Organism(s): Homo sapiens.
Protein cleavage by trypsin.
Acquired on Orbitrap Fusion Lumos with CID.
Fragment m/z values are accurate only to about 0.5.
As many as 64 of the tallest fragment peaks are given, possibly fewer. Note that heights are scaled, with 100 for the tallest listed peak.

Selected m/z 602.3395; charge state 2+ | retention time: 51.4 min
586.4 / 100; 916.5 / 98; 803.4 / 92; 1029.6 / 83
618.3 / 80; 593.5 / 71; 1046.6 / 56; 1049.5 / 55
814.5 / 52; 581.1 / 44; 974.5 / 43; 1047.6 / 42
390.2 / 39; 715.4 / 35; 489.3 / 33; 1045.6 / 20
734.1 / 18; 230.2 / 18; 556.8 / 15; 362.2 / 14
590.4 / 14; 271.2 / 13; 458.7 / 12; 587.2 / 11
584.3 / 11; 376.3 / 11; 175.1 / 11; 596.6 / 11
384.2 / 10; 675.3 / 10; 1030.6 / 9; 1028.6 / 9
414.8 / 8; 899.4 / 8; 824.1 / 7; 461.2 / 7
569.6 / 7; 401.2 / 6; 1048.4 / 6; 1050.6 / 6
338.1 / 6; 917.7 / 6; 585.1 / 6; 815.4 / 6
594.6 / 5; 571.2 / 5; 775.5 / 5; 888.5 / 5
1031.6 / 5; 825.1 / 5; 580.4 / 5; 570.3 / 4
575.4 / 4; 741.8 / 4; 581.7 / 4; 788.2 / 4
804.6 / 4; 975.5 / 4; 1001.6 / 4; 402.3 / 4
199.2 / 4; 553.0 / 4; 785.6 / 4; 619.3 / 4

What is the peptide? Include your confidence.
[TMT6plex]-C[Carbamidomethyl]VEGQLLR (almost certain, 99%)

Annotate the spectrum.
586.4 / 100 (y5); 916.5 / 98 (b6); 803.4 / 92 (b5); 1029.6 / 83 (b7)
618.3 / 80 (b3); 593.5 / 71 (p-H2O++); 1046.6 / 56 (?); 1049.5 / 55 (?)
814.5 / 52 (y7); 581.1 / 44 (?); 974.5 / 43 (?); 1047.6 / 42 (?)
390.2 / 39 (b1); 715.4 / 35 (y6); 489.3 / 33 (b2); 1045.6 / 20 (?)
734.1 / 18 (?); 230.2 / 18 (?); 556.8 / 15 (?); 362.2 / 14 (a1)
590.4 / 14 (a3); 271.2 / 13 (y2-NH3); 458.7 / 12 (?); 587.2 / 11 (y5 isotope)
584.3 / 11 (?); 376.3 / 11 (?); 175.1 / 11 (y1); 596.6 / 11 (?)
384.2 / 10 (y3-NH3); 675.3 / 10 (b4); 1030.6 / 9 (b7 isotope); 1028.6 / 9 (?)
414.8 / 8 (?); 899.4 / 8 (b6-NH3); 824.1 / 7 (?); 461.2 / 7 (a2)
569.6 / 7 (?); 401.2 / 6 (y3); 1048.4 / 6 (?); 1050.6 / 6 (?)
338.1 / 6 (?); 917.7 / 6 (?); 585.1 / 6 (?); 815.4 / 6 (y7 isotope)
594.6 / 5 (?); 571.2 / 5 (?); 775.5 / 5 (a5); 888.5 / 5 (a6)
1031.6 / 5 (?); 825.1 / 5 (?); 580.4 / 5 (?); 570.3 / 4 (?)
575.4 / 4 (?); 741.8 / 4 (?); 581.7 / 4 (?); 788.2 / 4 (?)
804.6 / 4 (b5 isotope); 975.5 / 4 (?); 1001.6 / 4 (a7); 402.3 / 4 (?)
199.2 / 4 (?); 553.0 / 4 (?); 785.6 / 4 (?); 619.3 / 4 (b3 isotope)